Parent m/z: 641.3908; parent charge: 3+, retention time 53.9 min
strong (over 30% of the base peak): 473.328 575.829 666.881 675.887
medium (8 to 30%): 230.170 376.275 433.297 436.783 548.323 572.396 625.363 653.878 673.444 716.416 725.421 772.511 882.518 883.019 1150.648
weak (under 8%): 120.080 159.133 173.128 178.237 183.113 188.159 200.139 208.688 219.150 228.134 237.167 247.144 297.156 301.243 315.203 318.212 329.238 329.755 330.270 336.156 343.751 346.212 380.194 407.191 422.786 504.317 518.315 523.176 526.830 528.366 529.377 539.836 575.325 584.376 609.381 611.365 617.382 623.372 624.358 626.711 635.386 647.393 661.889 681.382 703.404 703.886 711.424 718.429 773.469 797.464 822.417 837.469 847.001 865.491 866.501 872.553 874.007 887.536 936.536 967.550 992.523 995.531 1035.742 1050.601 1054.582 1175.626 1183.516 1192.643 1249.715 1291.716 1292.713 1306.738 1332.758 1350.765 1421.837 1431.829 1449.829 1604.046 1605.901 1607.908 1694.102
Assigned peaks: y1+ 376.275, y2+ 473.328, y2++ 237.167, y3+ 572.396, y4+ 673.444, y5+ 772.511, y6+ 887.536, y7+ 1050.601, y10++ 797.464, b1+ 329.238, b2++ 343.751, b4+ 872.553, b4++ 436.783, b5++ 518.315, b6+ 1150.648, b6++ 575.829, b7+ 1249.715, b7++ 625.363, b8+ 1350.765, b8++ 675.887, b9+ 1449.829, b9++ 725.421, b8-H2O+ 1332.758, b8-H2O++ 666.881, b9-H2O+ 1431.829, b9-H2O++ 716.416, a1+ 301.243, a9+ 1421.837, parent-H2O+++ 635.386, whole tag 230.170
Suggested sequence: (+229.16)-VK(+229.16)GEYDVTVPK(+229.16) 0.99
Chemical formula: C80[13C]12H151N16[15N]3O24
Error: +0.7 ppm
Backbone bonds with an ion: 9 of 10
Protein match: AHNAK nucleoprotein (AHNAK, A0ABI8ARF9)
Protein's organism: Felis catus
Observed mass: 1921.151 Da
Order taken from the database: G3-E4

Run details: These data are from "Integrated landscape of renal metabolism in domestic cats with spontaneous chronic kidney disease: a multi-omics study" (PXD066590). Material from Felis catus was analysed. The sample: material: kidney medulla. Peptides were generated by digestion with trypsin. Mass spectrometer: Orbitrap Fusion Lumos.